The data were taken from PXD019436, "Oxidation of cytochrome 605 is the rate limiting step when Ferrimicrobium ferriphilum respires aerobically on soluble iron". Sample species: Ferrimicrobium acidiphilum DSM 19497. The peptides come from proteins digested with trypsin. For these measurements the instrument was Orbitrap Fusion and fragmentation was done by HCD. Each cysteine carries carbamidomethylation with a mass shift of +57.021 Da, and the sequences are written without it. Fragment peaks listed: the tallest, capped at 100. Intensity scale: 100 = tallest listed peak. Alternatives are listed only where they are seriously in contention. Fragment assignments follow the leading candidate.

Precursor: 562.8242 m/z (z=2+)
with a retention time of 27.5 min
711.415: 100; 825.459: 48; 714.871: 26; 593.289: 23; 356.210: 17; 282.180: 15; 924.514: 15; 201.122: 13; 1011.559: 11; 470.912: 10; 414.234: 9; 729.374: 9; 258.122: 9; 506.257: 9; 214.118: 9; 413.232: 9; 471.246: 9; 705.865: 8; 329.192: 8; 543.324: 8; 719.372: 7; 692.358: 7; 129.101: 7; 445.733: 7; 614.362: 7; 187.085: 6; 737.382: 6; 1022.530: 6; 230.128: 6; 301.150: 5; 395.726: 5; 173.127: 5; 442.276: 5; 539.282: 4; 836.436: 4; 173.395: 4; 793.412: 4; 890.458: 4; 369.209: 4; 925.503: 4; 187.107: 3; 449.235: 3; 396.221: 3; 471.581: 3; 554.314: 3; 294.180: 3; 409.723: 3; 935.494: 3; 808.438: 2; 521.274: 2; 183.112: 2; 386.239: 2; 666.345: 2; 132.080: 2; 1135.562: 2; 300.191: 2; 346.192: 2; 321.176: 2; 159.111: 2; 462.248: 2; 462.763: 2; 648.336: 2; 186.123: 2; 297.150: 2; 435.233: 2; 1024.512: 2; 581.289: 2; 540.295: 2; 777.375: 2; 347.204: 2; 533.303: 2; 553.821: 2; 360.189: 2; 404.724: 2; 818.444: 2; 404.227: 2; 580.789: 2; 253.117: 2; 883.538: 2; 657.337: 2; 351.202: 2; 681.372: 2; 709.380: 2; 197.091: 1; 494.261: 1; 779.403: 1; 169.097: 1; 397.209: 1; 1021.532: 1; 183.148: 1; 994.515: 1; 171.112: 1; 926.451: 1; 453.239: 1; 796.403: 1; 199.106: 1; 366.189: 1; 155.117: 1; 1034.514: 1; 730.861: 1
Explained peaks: {"y_3": 329.19, "y_4": 442.28, "y_5": 543.32, "y_6": 614.36, "y_7": 711.42, "y_7++": 356.21, "y_8": 825.46, "y_8++": 413.23, "y_9": 924.51, "y_9++": 462.76, "y_10": 1011.56, "b_2": 201.12, "b_3": 300.19, "b_4": 414.23, "y_7-H2O++": 347.20, "y_8-NH3": 808.44, "y_8-H2O++": 404.23, "y_8-NH3++": 404.72, "b_2-H2O": 183.11, "b_3-H2O": 282.18, "b_4-H2O": 396.22, "b_4-NH3": 397.21, "b_5-NH3": 494.26, "b_7-NH3": 666.35, "a_2": 173.13, "a_4": 386.24, "parent-H2O++": 553.82, "parent-NH3++": 554.31, "SV-CO internal": 159.11, "PA internal": 169.10, "LG internal": 171.11, "VN-CO internal": 186.12, "SV internal": 187.11, "VN internal": 214.12, "SVN internal": 301.15}
Peptide: LSVNPATLGPR (0.99)
Elemental formula: C49H85N15O15
Monoisotopic mass: 1123.6350 Da
Mass error: -1.0 ppm
Explained intensity: 55%
Cleavages seen: 8 of 10
Neutral mass: 1123.634 Da
Likely also present: AWPPVTGSPTVSGGASSK, charge 3, m/z 562.62; its peaks: b_2 258.12, y_3 321.18, y_5 449.24, y_6 506.26, y_7 593.29, y_8 692.36, b_8 796.40, y_10 890.46, y_12 1034.51, y_13 1135.56